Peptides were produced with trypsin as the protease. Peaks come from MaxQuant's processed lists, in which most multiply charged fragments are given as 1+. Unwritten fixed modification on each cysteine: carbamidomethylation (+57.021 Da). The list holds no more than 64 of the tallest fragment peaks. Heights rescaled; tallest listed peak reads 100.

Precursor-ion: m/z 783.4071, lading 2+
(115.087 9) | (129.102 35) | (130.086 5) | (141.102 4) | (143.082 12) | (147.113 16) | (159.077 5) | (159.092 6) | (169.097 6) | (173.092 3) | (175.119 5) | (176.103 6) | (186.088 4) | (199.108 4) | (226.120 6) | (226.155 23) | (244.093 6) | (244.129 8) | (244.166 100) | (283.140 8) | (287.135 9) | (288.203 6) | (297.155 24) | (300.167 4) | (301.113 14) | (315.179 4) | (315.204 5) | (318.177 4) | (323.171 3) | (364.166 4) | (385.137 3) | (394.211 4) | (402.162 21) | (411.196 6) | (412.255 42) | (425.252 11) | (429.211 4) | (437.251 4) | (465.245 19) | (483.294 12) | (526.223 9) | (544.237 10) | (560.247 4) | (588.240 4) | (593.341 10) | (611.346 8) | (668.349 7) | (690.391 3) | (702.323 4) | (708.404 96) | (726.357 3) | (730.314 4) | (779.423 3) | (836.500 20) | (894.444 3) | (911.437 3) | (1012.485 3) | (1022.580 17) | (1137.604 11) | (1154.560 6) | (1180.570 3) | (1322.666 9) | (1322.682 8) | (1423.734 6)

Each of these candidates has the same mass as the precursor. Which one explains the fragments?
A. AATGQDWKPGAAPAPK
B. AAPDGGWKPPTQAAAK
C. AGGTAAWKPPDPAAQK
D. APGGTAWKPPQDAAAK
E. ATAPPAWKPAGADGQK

Best fit: A
Matched b and y ion counts: 19 for A, 3 for B, 5 for C, 4 for D and 4 for E.

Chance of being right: 0.99
Marked peaks:
115.087  a2
129.102  y1-H2O
130.086  y1-NH3
141.102  int. AP-CO
143.082  b2
147.113  y1
159.077  int. TG
159.092  imm(W)
169.097  int. AP
173.092  int. AT
186.088  int. GQ
226.120  b3-H2O
226.155  y2-H2O
244.093  int. QD
244.129  b3
244.166  y2
283.140  b4-H2O
287.135  int. TGQ
297.155  int. PGAA
301.113  int. GQD
315.204  y3
394.211  int. PGAAP
402.162  int. TGQD
411.196  b5-H2O
412.255  y4
429.211  b5
465.245  int. PGAAPA
483.294  y5
526.223  b6-H2O
544.237  b6
611.346  y7
702.323  a7
708.404  y8
730.314  b7
836.500  y9
1012.485  b10
1022.580  y10
1137.604  y11
1154.560  b12
1322.682  y13
1423.734  y14